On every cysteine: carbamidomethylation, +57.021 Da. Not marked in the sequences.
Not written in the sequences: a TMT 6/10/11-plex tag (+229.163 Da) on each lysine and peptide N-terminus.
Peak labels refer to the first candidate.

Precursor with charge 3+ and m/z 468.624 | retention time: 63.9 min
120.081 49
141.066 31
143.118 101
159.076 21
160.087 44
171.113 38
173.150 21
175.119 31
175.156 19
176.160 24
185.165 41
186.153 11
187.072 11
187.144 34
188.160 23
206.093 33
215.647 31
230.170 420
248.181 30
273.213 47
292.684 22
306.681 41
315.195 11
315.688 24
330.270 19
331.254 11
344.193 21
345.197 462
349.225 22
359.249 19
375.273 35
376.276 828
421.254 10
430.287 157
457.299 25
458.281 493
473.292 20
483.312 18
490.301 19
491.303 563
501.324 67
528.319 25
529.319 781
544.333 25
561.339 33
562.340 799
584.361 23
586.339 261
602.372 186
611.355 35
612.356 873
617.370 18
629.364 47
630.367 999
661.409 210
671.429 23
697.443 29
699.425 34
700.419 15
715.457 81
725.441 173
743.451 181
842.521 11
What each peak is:
ion	m/z
b4	630.367
b4-H2O	612.356
y1	376.276
y3	562.340
b3	529.319
y2	491.303
b2	458.281
b1	345.197
whole tag	230.170
y4	661.409
a4	602.372
b5	743.451
b5-H2O	725.441
a2	430.287
int(VA-CO)	143.118
a5	715.457
a3	501.324
int(VA)	171.113
y3-H2O	544.333
int(AD-CO)	159.076
y2-H2O	473.292
y1-NH3	359.249
b6	842.521
int(AD)	187.072
Candidates:
#1 DIATIVADK: firm
Mods: only the fixed ones
Molecular formula: C57[13C]8H112N12[15N]2O19
Calculated mass: 1402.8437 Da
Protein match: Ribosome maturation protein SBDS (Sbds, P70122)
Residues: 110-118
Observed mass: 1402.850 Da

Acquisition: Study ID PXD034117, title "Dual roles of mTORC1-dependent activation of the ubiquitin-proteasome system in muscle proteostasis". In terms of species, the sample is from Mus musculus. The sample: material: skeletal muscle. The enzyme used for digestion was trypsin. The instrument was Q Exactive HF.